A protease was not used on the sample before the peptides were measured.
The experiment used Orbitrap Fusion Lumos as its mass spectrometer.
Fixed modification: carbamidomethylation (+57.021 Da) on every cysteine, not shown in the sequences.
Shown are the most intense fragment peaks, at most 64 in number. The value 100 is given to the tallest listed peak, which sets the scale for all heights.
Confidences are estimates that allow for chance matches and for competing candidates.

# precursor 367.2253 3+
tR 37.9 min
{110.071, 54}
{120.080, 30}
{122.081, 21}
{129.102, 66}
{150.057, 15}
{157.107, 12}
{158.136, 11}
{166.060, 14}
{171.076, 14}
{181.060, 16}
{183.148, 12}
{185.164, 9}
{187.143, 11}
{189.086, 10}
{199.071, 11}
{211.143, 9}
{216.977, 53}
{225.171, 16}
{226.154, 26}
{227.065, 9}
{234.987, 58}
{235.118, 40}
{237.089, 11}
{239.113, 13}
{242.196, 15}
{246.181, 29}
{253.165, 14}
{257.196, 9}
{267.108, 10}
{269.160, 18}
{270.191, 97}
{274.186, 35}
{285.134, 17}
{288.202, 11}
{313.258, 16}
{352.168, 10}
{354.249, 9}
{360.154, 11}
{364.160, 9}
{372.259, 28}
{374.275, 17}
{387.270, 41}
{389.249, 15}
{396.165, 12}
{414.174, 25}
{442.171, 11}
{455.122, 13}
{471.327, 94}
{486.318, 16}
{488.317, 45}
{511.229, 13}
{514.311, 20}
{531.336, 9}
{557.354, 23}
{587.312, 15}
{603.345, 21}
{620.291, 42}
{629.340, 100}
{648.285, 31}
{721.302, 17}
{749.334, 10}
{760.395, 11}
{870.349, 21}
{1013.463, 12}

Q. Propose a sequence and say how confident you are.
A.
1. RLPFDPKKV, probability 0.99

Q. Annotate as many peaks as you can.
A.
Imm-F 120.080
a2 242.196
y2 246.181
b2-NH3 253.165
b2 270.191
int PKK 354.249
int PFD 360.154
y3 374.275
y4 471.327
a4 486.318
b4 514.311
b5 629.340

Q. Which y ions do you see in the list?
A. y2, y3 and y4.

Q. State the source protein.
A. E3 ubiquitin-protein ligase RNF166 (RNF166, Q96A37, Homo sapiens), residues 73 to 81.

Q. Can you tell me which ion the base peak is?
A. The ion b5 gives the peak at m/z 629.340; it corresponds to the first 5 residues (RLPFD), charge 1+.